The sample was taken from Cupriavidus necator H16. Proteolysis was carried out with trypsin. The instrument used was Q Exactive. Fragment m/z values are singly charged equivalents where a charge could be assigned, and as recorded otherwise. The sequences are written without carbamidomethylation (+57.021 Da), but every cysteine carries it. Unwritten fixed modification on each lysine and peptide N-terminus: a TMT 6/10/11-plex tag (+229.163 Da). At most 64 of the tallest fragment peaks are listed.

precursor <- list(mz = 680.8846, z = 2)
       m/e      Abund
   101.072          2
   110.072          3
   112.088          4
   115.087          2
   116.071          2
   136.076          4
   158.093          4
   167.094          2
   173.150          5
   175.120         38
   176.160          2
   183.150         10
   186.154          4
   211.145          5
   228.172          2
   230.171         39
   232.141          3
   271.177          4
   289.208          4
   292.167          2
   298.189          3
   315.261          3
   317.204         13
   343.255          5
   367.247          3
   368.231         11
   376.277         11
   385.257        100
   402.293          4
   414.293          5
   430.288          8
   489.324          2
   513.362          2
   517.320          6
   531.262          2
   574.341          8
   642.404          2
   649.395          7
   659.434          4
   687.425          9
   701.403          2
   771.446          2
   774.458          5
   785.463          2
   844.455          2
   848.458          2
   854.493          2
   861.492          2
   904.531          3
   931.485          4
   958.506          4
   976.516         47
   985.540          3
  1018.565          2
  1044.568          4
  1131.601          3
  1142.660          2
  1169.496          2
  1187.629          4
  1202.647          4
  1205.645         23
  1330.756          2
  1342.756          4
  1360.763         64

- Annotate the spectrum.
  112.088 -> Imm-R-17 | 158.093 -> y1-17 | 175.120 -> y1 | 183.150 -> int PI-28 | 211.145 -> int PI | 230.171 -> tag ion | 271.177 -> y2-17 | 289.208 -> a1 | 317.204 -> b1 | 367.247 -> y3-18 | 368.231 -> y3-17 | 385.257 -> y3 | 402.293 -> a2 | 430.288 -> b2 | 489.324 -> a3 | 517.320 -> b3 | 574.341 -> b4 | 659.434 -> a5 | 687.425 -> b5 | 774.458 -> b6 | 844.455 -> y8 | 861.492 -> b7 | 931.485 -> y9 | 958.506 -> b8-18 | 976.516 -> b8 | 1044.568 -> y10 | 1360.763 -> precursor

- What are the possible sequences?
  SLSGLSSDPIR
Chance of being right: 0.99

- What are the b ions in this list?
  b1, b2, b3, b4, b5, b6, b7 and b8.

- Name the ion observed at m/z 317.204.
  The peak at m/z 317.204 belongs to b1, i.e. the first residue (S), charge 1+.

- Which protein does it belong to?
  Cbb3-type cytochrome c oxidase subunit (ccoP, Q0K9A9), residues 207 to 217.

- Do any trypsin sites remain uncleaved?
  No missed cleavages.